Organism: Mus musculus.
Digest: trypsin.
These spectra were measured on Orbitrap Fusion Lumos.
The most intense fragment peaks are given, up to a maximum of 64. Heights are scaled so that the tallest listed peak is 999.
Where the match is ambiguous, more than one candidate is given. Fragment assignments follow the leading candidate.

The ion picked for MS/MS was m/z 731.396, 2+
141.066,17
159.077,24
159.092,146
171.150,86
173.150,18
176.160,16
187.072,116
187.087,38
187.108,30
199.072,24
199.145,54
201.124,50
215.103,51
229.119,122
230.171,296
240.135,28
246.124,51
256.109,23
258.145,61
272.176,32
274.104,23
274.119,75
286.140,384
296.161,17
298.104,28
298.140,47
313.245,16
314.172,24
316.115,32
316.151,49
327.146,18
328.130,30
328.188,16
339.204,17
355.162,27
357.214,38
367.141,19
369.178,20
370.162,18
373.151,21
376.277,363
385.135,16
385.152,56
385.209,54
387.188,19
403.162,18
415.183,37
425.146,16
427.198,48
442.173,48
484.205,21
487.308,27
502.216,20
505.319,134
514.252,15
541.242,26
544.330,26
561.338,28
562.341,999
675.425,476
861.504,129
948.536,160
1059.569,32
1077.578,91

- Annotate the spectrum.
  376.28: y(1); 505.32: y(2); 562.34: y(3); 675.43: y(4); 861.50: y(5); 948.54: y(6); 1077.58: y(7); 187.07: b(2); 286.14: b(3); 385.21: b(4); 514.25: b(5); 487.31: y(2)-H2O; 544.33: y(3)-H2O; 1059.57: y(7)-H2O; 159.08: a(2); 258.15: a(3); 357.21: a(4); 171.15: VV-CO internal; 187.11: DV-CO internal; 199.15: VV internal; 201.12: VE-CO internal; 215.10: DV internal; 229.12: VE internal; 246.12: SW-CO internal; 256.11: SW-H2O internal; 274.12: SW internal; 298.14: VES-H2O internal; 314.17: DVV internal; 316.15: VES internal; 328.19: VVE internal; 385.15: ESW-H2O internal; 403.16: ESW internal; 159.09: imm(W); 230.17: tag ion

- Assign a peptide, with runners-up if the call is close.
  ADVVESWIGEK[TMT6plex]
Confidence: almost certain
Could also be: -

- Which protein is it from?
  Spectrin alpha chain, erythrocytic 1 (Spta1, P08032), residues 1933 to 1943 (shared; other genes: 1).

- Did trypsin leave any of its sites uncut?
  Zero missed sites.

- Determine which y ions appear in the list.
  y1, y2, y3, y4, y5, y6 and y7.

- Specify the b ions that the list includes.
  b2, b3, b4 and b5.